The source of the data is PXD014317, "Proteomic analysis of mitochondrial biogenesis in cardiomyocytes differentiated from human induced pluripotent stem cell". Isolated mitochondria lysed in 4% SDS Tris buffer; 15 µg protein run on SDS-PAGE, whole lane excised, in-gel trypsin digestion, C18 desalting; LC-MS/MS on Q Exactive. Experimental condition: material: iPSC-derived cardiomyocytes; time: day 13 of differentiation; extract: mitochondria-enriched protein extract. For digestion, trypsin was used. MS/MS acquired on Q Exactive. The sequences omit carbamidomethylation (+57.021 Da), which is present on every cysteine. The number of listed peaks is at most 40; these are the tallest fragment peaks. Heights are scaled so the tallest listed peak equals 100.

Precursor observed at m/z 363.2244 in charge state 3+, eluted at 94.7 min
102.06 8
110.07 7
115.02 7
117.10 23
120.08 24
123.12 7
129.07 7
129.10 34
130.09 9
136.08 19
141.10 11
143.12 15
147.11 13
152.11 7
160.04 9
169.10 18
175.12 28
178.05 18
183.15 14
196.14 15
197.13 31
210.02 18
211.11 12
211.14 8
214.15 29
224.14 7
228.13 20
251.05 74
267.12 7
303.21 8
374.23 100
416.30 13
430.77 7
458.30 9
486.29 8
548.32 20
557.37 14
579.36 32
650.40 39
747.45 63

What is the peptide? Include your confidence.
VQLPAYLKR (confident, 99%)

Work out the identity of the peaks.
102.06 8 none
110.07 7 none
115.02 7 none
117.10 23 none
120.08 24 none
123.12 7 none
129.07 7 none
129.10 34 none
130.09 9 none
136.08 19 immonium Y
141.10 11 int PA-CO
143.12 15 none
147.11 13 none
152.11 7 none
160.04 9 none
169.10 18 int PA
175.12 28 y(1)
178.05 18 none
183.15 14 int LP-CO
196.14 15 none
197.13 31 none
210.02 18 none
211.11 12 b(2)-NH3
211.14 8 int LP
214.15 29 none
224.14 7 none
228.13 20 b(2)
251.05 74 none
267.12 7 none
303.21 8 y(2)
374.23 100 y(6) 2+
416.30 13 y(3)
430.77 7 y(7) 2+
458.30 9 none
486.29 8 y(8)-NH3 2+
548.32 20 none
557.37 14 none
579.36 32 y(4)
650.40 39 y(5)
747.45 63 y(6)

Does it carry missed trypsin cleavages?
1; cleavage was missed after K8.

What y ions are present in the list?
y1, y2, y3, y4, y5, y6 and y7.

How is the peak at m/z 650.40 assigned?
Assignment for m/z 650.40: y(5), i.e. the last 5 residues (AYLKR), charge 1+.

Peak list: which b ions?
b2.